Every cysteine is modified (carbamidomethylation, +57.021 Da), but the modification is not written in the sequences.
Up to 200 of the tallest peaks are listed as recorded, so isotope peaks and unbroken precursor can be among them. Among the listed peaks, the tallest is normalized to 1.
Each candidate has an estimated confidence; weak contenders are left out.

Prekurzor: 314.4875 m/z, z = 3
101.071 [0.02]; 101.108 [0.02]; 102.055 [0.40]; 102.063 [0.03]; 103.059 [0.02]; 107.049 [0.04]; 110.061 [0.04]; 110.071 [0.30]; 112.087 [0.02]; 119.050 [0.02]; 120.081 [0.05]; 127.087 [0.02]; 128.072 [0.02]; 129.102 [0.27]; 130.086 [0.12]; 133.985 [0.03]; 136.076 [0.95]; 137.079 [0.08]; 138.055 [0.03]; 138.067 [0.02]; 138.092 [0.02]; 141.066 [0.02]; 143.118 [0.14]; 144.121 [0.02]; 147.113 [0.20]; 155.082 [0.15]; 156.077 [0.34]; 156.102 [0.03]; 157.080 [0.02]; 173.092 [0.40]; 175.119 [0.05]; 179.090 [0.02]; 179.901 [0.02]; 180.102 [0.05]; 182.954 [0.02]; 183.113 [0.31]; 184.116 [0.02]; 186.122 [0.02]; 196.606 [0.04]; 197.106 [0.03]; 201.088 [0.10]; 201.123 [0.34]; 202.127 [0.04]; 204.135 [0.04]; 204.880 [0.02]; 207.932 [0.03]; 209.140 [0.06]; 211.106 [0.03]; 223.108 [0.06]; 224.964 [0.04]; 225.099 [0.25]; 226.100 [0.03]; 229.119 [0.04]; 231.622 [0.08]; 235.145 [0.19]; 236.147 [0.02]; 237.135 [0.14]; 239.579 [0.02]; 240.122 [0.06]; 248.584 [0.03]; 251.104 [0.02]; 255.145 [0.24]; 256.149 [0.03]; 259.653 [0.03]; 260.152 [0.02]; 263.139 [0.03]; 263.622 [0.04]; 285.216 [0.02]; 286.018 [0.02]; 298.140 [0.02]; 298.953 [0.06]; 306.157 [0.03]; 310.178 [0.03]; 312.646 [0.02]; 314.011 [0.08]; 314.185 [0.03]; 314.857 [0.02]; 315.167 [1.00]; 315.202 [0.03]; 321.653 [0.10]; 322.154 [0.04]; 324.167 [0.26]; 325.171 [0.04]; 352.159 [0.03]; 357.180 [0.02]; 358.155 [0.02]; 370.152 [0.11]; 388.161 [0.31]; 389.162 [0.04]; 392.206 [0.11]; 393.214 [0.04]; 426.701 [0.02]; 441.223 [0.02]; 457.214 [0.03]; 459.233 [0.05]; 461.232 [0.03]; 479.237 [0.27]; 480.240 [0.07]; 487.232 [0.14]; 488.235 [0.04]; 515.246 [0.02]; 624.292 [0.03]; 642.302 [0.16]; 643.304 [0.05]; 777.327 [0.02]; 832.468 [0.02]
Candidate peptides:
- AEVYSHVH (prob. 0.99)
Modified residues: none
Molecular formula: C42H60N12O13
Mass error: +0.4 ppm
Matched intensity: 51%
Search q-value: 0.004
Specificity: one end was not made by the enzyme
Residues the ladder does not order: A1-E2
What each peak is: 156.077 -> y1, 255.145 -> y2, 392.206 -> y3, 196.606 -> y3²⁺, 479.237 -> y4, 240.122 -> y4²⁺, 642.302 -> y5, 321.653 -> y5²⁺, 201.088 -> b2, 138.067 -> y1-H2O, 237.135 -> y2-H2O, 461.232 -> y4-H2O, 624.292 -> y5-H2O, 312.646 -> y5-H2O²⁺, 426.701 -> y7-H2O²⁺, 173.092 -> a2, 306.157 -> internal-SHV-H2O, 324.167 -> internal-SHV, 370.152 -> internal-YSH-H2O, 388.161 -> internal-YSH, 487.232 -> internal-VYSH, 102.055 -> imm. E, 110.071 -> imm. H, 136.076 -> imm. Y, 103.059 -> imm. E+i, 137.079 -> imm. Y+i, 157.080 -> y1+i, 256.149 -> y2+i, 322.154 -> y5²⁺+i, 325.171 -> internal-SHV+i, 389.162 -> internal-YSH+i, 480.240 -> y4+i, 488.235 -> internal-VYSH+i, 643.304 -> y5+i

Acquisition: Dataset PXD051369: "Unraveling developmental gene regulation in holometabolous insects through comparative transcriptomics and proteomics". The sample is from Bombyx mori. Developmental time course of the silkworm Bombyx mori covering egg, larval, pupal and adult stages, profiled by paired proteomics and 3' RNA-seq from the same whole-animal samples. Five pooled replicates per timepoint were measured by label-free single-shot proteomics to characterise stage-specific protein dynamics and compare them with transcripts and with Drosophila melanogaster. Conditions of this sample: material: whole animal; time: egg, freshly laid (white); stage: egg. Proteolysis was carried out with trypsin. Fragmentation: HCD; instrument: Orbitrap Exploris 480.